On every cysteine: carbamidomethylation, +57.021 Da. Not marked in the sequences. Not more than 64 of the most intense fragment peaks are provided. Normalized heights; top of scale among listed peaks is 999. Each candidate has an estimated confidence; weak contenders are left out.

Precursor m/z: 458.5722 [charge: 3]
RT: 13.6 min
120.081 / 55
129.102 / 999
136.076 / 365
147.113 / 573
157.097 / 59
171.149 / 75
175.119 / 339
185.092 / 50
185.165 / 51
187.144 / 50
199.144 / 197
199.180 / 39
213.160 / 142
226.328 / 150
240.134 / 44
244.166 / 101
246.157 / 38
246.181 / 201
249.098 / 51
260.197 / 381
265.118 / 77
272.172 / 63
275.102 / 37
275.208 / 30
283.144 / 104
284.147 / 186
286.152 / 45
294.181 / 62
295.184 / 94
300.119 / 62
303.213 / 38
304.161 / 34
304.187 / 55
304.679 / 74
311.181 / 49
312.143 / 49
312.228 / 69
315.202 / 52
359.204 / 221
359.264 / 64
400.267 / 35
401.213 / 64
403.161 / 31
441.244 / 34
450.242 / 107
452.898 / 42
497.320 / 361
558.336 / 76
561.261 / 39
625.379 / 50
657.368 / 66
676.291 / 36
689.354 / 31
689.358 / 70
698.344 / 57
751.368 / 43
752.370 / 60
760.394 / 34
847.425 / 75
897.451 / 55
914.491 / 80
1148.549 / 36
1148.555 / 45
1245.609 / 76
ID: KPSDVSSDAKPSR [0.90]
Mods: none
Chemical formula: C56H96N18O22
Intensity explained: 14%
Bonds covered: 8 of 12
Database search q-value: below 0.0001
Source protein: Papillary renal cell carcinoma (Translocation-associated) (Predicted) (Prcc, A0A9K3Y8G4)
Species: Rattus norvegicus
Peak assignments: b3++ 157.097; y1+ 175.119; y3+ 359.204; precursor-NH3+++ 452.898; y5+ 558.336; y7+ 760.394; y8+ 847.425; y11+ 1148.555; y12+ 1245.609

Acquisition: Material from Rattus norvegicus was analysed. Conditions of this sample: strain: Brown Norway; material: visual cortex; treatment: orchiectomy. Protease used: trypsin. Mass spectrometer: Orbitrap Exploris 480.